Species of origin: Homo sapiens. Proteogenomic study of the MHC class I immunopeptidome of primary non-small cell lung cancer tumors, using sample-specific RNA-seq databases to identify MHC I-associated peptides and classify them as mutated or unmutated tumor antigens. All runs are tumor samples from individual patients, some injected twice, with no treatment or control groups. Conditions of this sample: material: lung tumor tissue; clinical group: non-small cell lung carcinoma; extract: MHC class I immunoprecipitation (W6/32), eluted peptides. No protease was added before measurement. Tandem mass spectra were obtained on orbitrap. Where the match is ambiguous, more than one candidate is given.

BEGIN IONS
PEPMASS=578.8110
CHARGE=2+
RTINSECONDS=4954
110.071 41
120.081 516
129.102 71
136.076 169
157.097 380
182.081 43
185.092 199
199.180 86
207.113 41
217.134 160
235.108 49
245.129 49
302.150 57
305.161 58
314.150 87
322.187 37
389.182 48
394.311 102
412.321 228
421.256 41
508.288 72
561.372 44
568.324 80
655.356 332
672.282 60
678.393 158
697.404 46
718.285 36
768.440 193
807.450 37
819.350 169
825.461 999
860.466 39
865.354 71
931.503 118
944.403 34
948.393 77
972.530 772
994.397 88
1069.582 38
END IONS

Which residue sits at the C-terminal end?
F (phenylalanine).

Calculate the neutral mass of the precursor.
Evaluating 2 × (m/z − 1.00728) gives 1155.607 Da.

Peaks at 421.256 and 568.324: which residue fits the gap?
Gap of 147.068 observed, consistent with residue mass 147.068 for phenylalanine (F).

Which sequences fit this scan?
{"SPFGLSFVRF": "high, 99%"}

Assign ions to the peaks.
  825.461 y7
  972.530 y8
  120.081 imm F
  157.097 a2
  655.356 y5
  185.092 b2
  768.440 y6
  217.134 int. PF-CO
  314.150 b3-H2O
  568.324 y4
  305.161 y2-NH3
  302.150 int. PFG
  245.129 int. PF
  235.108 int. SF
  389.182 b4
  207.113 int. SF-CO
  421.256 y3
  1069.582 y9
  807.450 y7-H2O
  322.187 y2

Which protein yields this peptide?
DNA repair protein XRCC1 (XRCC1, P18887), residues 140 to 149.

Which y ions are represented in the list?
y2, y3, y4, y5, y6, y7, y8 and y9.